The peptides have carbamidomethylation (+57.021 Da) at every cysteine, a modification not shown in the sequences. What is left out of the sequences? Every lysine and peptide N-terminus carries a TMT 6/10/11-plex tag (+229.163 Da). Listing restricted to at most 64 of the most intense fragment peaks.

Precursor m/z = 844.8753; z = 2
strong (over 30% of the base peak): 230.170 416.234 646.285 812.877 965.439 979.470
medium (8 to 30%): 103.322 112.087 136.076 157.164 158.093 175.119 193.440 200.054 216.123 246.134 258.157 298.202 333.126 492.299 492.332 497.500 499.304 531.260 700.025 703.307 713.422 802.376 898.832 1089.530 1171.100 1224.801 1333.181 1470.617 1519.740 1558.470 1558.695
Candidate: ADDDGVYLCEM(ox)R
Match confidence: 99%
Also possible: none found
Modified residues: oxidation on M11; Chemical formula: C66[13C]4H110N17[15N]O26S2; Calculated mass: 1687.7385 Da; Explained intensity: 61%; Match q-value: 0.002; Protein: Obscurin-like protein 1 (Obsl1, D3YYU8); Taxon: Mus musculus; Neutral mass: 1687.736 Da
Peak identities: 812.877 -> precursor-CH4SO^2, 646.285 -> b4, 230.170 -> whole tag, 416.234 -> b2, 965.439 -> b7, 979.470 -> y8-CH4SO, 703.307 -> b5, 531.260 -> b3, 258.157 -> y2-CH4SO, 175.119 -> y1, 802.376 -> b6, 158.093 -> y1-NH3, 112.087 -> Imm-R-NH3, 136.076 -> Imm-Y

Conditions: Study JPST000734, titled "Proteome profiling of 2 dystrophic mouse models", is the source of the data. The material is from Mus musculus. Recorded for this sample: strain: C57BL/6 background; material: tibialis anterior muscle; health: mixed: healthy and Duchenne muscular dystrophy models; multiplexed genotypes: wild type, mdx, mdx52 (3 mice each); fraction: IEF fraction 05. Protease: trypsin. Acquisition: HCD on Q Exactive.